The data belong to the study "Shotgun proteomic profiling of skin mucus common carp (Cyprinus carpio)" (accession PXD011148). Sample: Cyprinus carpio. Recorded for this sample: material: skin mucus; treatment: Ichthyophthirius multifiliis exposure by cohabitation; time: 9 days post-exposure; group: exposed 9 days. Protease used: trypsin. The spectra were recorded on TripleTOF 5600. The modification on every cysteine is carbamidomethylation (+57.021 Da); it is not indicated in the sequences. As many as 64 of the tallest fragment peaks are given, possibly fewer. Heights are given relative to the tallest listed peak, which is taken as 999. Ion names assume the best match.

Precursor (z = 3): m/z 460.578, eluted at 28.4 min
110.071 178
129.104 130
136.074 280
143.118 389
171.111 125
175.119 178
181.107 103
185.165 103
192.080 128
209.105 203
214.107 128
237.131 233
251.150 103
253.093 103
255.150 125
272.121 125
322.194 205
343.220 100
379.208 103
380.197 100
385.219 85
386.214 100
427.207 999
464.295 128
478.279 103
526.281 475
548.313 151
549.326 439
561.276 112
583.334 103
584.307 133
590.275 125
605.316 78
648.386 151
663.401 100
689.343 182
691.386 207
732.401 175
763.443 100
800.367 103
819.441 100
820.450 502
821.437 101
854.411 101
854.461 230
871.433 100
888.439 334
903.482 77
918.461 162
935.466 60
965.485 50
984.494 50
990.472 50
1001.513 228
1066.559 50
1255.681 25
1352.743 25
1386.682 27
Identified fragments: Imm-H at 110.071; Imm-Y at 136.074; a2 at 143.118; b2 at 171.111; y1 at 175.119; AH internal at 209.105; y3++ at 214.107; HL internal at 251.150; HD internal at 253.093; b4 at 379.208; y9+++ at 380.197; y3 at 427.207; y4 at 526.281; y9-NH3++ at 561.276; y10++ at 605.316; a7 at 663.401; y5 at 689.343; b7 at 691.386; y6-NH3 at 800.367; b8 at 854.461; y7 at 888.439; y8-NH3 at 984.494; y8 at 1001.513
Sequence: GIAHLAQYVHDR
Probability correct: 99%
PTMs: none | Calculated mass: 1378.7106 Da | Explained intensity: 53% | Cleavages seen: 8 of 11 | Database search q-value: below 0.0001 | Stretches of unproven order: G1-I2, A6-Q7, H10-D11